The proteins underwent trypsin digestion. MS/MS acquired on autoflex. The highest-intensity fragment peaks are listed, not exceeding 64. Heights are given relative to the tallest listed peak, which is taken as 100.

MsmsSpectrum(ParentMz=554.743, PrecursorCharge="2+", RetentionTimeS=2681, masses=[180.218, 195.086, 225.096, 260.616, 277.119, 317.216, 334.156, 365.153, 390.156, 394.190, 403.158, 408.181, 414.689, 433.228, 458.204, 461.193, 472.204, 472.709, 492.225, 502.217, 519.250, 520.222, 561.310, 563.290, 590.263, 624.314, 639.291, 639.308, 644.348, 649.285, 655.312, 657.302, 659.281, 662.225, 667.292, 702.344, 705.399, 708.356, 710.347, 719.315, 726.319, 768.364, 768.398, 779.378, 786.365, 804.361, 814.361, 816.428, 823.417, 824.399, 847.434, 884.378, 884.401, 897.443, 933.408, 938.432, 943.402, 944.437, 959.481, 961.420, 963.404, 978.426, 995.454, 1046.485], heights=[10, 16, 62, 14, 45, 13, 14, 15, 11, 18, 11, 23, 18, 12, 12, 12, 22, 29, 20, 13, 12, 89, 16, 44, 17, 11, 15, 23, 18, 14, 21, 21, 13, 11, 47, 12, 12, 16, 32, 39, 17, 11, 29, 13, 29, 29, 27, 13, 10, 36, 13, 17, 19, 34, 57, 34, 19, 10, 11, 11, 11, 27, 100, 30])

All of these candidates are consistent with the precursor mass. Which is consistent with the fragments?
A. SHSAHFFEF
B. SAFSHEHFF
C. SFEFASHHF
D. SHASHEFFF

SHSAHFFEF, listed as A.

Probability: 0.98
Explained peaks: 726.319 [y5], 884.401 [y7], 225.096 [b2], 520.222 [b5], 260.616 [b5++], 667.292 [b6], 334.156 [b6++], 814.361 [b7], 943.402 [b8], 472.204 [b8++], 277.119 [y2-H2O], 365.153 [b4-H2O], 502.217 [b5-H2O], 649.285 [b6-H2O], 786.365 [a7]